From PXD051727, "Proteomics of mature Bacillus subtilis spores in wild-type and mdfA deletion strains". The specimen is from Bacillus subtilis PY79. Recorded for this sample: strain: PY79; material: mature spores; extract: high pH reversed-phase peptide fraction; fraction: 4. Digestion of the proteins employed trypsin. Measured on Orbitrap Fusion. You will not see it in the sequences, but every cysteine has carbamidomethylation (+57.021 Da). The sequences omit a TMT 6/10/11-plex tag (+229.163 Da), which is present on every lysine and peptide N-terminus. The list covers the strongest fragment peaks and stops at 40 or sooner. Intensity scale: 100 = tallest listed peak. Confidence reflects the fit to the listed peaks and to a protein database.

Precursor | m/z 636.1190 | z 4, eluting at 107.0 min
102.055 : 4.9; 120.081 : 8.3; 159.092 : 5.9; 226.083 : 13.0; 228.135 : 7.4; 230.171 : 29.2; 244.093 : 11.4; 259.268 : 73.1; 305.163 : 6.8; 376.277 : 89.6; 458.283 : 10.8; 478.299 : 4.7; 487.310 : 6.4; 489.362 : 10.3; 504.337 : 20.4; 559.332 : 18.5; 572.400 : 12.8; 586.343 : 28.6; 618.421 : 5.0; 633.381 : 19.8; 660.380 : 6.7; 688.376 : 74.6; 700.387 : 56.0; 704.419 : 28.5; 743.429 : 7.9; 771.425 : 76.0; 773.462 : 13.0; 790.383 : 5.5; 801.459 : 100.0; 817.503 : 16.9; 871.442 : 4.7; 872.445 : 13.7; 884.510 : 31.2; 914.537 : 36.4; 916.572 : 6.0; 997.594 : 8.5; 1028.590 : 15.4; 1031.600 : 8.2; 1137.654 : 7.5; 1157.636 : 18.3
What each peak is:
y1 +K	376.277
y2 +Q	504.337
y3 +E	633.381
y4 +A	704.419
y5 +L	817.503
y6 +V	916.572
y7 +D	1031.600
b2 +EV	458.283
b3 +Q	586.343
b4 +N	700.387
b5 +A	771.425
b6 +I	884.510
b7 +L	997.594
y2-NH3	487.310
b9-H2O	1137.654
a5	743.429
int(VQ)	228.135
imm(E)	102.055
whole tag	230.171
Suggested sequence: EVQNAILTGIELDVLAEQK (0.99)
Mods: only the fixed ones | Molecular formula: C107[13C]8H195N25[15N]2O36 | Matched intensity: 50% | Bonds covered: 13 of 18 | From protein: Uncharacterized protein YutG (yutG, O32124) | Protein positions: 60-78 | Precursor neutral mass: 2540.447 Da | Stretches of unproven order: E1-V2, T8-L12